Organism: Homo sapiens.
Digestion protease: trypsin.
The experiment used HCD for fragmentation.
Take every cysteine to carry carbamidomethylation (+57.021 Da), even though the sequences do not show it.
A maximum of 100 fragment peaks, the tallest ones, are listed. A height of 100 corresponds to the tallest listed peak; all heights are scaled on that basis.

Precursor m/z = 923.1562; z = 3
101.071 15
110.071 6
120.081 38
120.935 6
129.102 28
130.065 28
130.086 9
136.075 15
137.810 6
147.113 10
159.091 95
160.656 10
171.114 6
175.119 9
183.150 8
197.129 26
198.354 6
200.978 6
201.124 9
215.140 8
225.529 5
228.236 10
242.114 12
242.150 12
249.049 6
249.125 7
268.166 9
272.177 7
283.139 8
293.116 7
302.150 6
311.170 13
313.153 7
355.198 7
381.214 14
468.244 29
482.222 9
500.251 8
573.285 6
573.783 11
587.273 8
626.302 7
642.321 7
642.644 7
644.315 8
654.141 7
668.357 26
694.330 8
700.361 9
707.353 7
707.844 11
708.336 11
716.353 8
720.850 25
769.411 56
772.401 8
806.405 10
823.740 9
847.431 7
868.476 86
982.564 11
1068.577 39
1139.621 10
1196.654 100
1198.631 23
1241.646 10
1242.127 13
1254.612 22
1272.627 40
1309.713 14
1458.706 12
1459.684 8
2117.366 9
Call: ITAPPDRWFSTWIGASIVTSLSSFK
ID confidence: very high, 99%
Molecular formula: C130H195N31O36; Monoisotopic mass: 2766.4381 Da; Precursor error: +3.1 ppm; Explained intensity: 63%; Backbone bonds with an ion: 13 of 24; From protein: Actin-related protein T2 (ACTRT2, Q8TDY3); Residues: 331-355; Species: Homo sapiens; Order not shown by the fragments: I1-T2, P4-T11, S16-I17, S20-L21, S23-F24
Peak assignments: 147.113 [y1+ +K], 381.214 [y3+ +SF], 468.244 [y4+ +S], 668.357 [y6+ +SL], 769.411 [y7+ +T], 868.476 [y8+ +V], 1068.577 [y10+ +SI], 1139.621 [y11+ +A], 1196.654 [y12+ +G], 1309.713 [y13+ +I], 1241.646 [y22++], 215.140 [b2+ +IT], 1272.627 [b11+], 1458.706 [b12+ +W], 129.102 [y1-H2O+], 130.086 [y1-NH3+], 197.129 [b2-H2O+], 268.166 [b3-H2O+], 1254.612 [b11-H2O+], 720.850 [b12-H2O++], 806.405 [b14-NH3++], 171.114 [int. IG], 201.124 [int. SI], 242.150 [int. IGA], 120.081 [F immonium], 159.091 [W immonium]